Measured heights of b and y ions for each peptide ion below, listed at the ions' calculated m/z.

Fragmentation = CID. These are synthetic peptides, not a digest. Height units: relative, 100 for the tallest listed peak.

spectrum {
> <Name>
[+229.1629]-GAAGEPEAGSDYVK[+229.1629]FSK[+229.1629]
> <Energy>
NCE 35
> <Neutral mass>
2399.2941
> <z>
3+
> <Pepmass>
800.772
mass/charge	rel. int.	Annotation
287.192	2	b1
358.229	5	b2
376.276	3	y1
429.266	5	b3
463.308	6	y2
484.321	5	y4^2
486.287	3	b4
533.855	3	y5^2
610.376	11	y3
615.330	100	b5
672.900	4	y7^2
716.416	2	y8^2
744.927	5	y9^2
780.445	21	y10^2
841.425	8	b7
893.493	37	y12^2
895.970	9	b14^2
912.462	3	b8
958.014	1	y13^2
967.634	6	y4
969.484	8	b9
986.525	9	y14^2
1013.020	6	b16^2
1022.044	13	y15^2
1056.516	2	b10
1057.562	1	y16^2
1066.703	2	y5
1171.543	24	b11
1229.766	3	y6
1334.606	2	b12
1433.675	2	b13
1488.846	1	y9
1785.979	1	y12
}

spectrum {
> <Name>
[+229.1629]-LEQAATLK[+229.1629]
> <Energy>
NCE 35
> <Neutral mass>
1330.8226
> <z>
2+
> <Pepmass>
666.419
mass/charge	rel. int.	Annotation
331.226	4	y4^2
343.254	40	b1
376.276	80	y1
472.297	100	b2
489.360	40	y2
590.407	70	y3
600.355	79	b3
661.445	33	y4
671.393	19	b4
732.482	65	y5
742.430	46	b5
843.477	54	b6
860.540	64	y6
956.561	35	b7
989.583	64	y7
}

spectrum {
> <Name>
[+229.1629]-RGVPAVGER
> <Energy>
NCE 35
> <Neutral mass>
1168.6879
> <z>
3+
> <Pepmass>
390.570
mass/charge	rel. int.	Annotation
175.119	34	y1
193.639	6	b1^2
222.150	17	b2^2
230.629	6	y4^2
271.684	10	b3^2
304.162	2	y2
314.674	32	y6^2
320.211	9	b4^2
355.729	32	b5^2
361.183	33	y3
364.208	6	y7^2
386.271	3	b1
405.263	21	b6^2
433.774	34	b7^2
443.293	10	b2
460.251	26	y4
498.295	100	b8^2
531.289	16	y5
542.361	7	b3
628.341	17	y6
710.451	6	b5
727.410	2	y7
784.431	2	y8
809.519	2	b6
866.541	3	b7
}

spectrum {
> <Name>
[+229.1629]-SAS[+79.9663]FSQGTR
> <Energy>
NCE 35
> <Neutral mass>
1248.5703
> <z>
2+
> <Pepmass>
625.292
mass/charge	rel. int.	Annotation
175.119	2	y1
231.127	1	y4^2
276.167	4	y2
317.202	9	b1
333.188	18	y3
388.239	9	b2
431.676	1	y7^2
461.247	18	y4
467.195	4	y8^2
548.279	28	y5
555.238	16	b3
695.347	100	y6
702.306	1	b4
789.338	5	b5
862.345	7	y7
917.397	9	b6
933.383	3	y8
974.418	5	b7
1075.466	6	b8
}

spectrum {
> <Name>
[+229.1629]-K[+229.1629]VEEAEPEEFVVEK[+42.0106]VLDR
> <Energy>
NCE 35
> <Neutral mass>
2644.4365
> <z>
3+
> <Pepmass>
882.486
mass/charge	rel. int.	Annotation
290.146	4	y2
336.706	2	y5^2
343.752	9	b2^2
403.230	8	y3
408.273	19	b3^2
472.794	22	b4^2
502.298	11	y4
508.313	34	b5^2
572.834	100	b6^2
573.830	14	y9^2
587.428	3	b1
621.361	19	b7^2
672.404	32	y5
685.882	23	b8^2
686.497	19	b2
702.872	5	y11^2
750.403	60	b9^2
751.398	53	y12^2
801.446	38	y6
815.539	12	b3
823.938	75	b10^2
851.438	13	y14^2
873.472	49	b11^2
900.515	51	y7
923.006	21	b12^2
944.582	8	b4
987.527	28	b13^2
999.583	29	y8
1015.619	10	b5
1030.015	1	y17^2
1072.580	21	b14^2
1122.114	16	b15^2
1144.661	72	b6
1146.652	30	y9
1178.656	13	b16^2
1236.170	34	b17^2
1275.694	12	y10
1370.757	4	b8
1404.737	3	y11
1499.799	2	b9
1501.790	37	y12
1630.832	3	y13
1646.868	2	b10
1701.869	3	y14
1830.912	2	y15
}

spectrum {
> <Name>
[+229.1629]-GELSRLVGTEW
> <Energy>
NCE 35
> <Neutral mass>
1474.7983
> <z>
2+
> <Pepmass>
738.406
mass/charge	rel. int.	Annotation
287.192	3	b1
386.729	14	b5^2
416.234	15	b2
435.187	6	y3
443.271	5	b6^2
474.251	2	y8^2
492.209	2	y4
492.806	12	b7^2
521.316	6	b8^2
529.318	9	b3
530.793	6	y9^2
571.840	10	b9^2
591.277	1	y5
616.350	5	b4
636.361	100	b10^2
704.361	2	y6
772.451	5	b5
860.462	3	y7
885.536	3	b6
947.495	6	y8
984.604	6	b7
1041.625	3	b8
1060.579	15	y9
1142.673	2	b9
1189.621	3	y10
1271.716	4	b10
}

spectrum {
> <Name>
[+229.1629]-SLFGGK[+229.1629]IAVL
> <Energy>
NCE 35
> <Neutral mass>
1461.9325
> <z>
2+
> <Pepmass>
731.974
mass/charge	rel. int.	Annotation
317.202	9	b1
430.286	12	b2
524.831	30	b6^2
577.355	12	b3
581.373	38	b7^2
616.892	100	b8^2
634.376	4	b4
666.426	94	b9^2
691.398	2	b5
772.549	2	y5
829.571	4	y6
886.592	18	y7
1033.661	17	y8
1048.656	1	b6
1146.745	8	y9
}

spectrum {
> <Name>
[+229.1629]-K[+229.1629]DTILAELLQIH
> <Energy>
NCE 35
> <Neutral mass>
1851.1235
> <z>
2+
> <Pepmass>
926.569
mass/charge	rel. int.	Annotation
269.161	1	y2
397.219	1	y3
510.303	2	y4
550.858	7	b6^2
587.428	2	b1
615.379	36	b7^2
623.388	3	y5
671.921	74	b8^2
702.455	10	b2
728.463	40	b9^2
752.430	1	y6
792.492	100	b10^2
803.503	2	b3
823.467	2	y7
849.034	62	b11^2
916.587	2	b4
1029.671	7	b5
1100.708	6	b6
1150.683	3	y10
1229.751	11	b7
1342.835	9	b8
1455.919	11	b9
1583.977	11	b10
1697.061	8	b11
}

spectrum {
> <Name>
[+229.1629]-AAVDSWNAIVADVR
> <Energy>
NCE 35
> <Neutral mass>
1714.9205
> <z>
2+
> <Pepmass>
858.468
mass/charge	rel. int.	Annotation
274.187	56	y2
301.207	14	b1
372.244	19	b2
389.214	2	y3
460.251	3	y4
471.313	17	b3
559.320	6	y5
586.340	89	b4
672.404	6	y6
673.372	16	b5
743.441	6	y7
973.494	11	b7
1043.563	11	y9
1044.531	27	b8
1130.595	88	y10
1157.615	25	b9
1245.622	23	y11
1256.684	21	b10
1327.721	8	b11
1344.691	14	y12
1415.728	14	y13
1442.748	100	b12
1541.816	5	b13
}